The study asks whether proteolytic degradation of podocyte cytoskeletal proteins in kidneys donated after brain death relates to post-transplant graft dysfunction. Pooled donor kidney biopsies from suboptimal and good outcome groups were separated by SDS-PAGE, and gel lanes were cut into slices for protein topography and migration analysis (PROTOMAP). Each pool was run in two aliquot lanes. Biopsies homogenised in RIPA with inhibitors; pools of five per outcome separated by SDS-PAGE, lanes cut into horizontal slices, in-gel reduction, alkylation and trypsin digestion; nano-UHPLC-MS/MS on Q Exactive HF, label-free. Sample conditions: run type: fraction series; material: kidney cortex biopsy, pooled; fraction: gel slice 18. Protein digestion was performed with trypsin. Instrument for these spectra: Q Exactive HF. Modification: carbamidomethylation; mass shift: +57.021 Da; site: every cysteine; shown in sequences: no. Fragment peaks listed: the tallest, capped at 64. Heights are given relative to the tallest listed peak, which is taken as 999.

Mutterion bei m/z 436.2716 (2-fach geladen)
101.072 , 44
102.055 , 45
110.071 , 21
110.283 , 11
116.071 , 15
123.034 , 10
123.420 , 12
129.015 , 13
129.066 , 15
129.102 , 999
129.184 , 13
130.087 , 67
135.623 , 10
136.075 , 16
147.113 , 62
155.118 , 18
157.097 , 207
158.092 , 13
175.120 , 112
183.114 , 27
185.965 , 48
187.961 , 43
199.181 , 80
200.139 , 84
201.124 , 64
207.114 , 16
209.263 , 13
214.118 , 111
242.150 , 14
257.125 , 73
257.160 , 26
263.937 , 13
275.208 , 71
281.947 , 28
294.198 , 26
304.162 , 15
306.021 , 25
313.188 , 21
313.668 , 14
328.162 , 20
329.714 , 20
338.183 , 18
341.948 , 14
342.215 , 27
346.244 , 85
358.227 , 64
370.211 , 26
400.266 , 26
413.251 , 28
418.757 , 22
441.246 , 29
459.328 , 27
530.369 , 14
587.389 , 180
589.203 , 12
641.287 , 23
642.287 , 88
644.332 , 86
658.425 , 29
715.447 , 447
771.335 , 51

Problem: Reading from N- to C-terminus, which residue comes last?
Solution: Residue: lysine (K).

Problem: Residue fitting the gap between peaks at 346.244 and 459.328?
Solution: Here the gap is 113.084, a match for leucine or isoleucine (L/I) with its residue mass of 113.084.

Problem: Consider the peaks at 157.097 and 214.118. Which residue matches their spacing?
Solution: They sit 57.021 apart, and that matches glycine (G) (residue mass 57.021).

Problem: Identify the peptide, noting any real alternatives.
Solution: GVGAGAIAKK
Probability correct: 99%

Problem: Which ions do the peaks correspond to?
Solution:
147.11,y1
275.21,y2
346.24,y3
459.33,y4
530.37,y5
587.39,y6
294.20,y6²⁺
658.43,y7
329.71,y7²⁺
715.45,y8
358.23,y8²⁺
157.10,b2
214.12,b3
130.09,y1-NH3
129.10,a2
101.07,int. GA-CO
129.07,int. GA
200.14,int. AK
242.15,int. GAI
257.13,int. GAGA
313.19,int. AGAI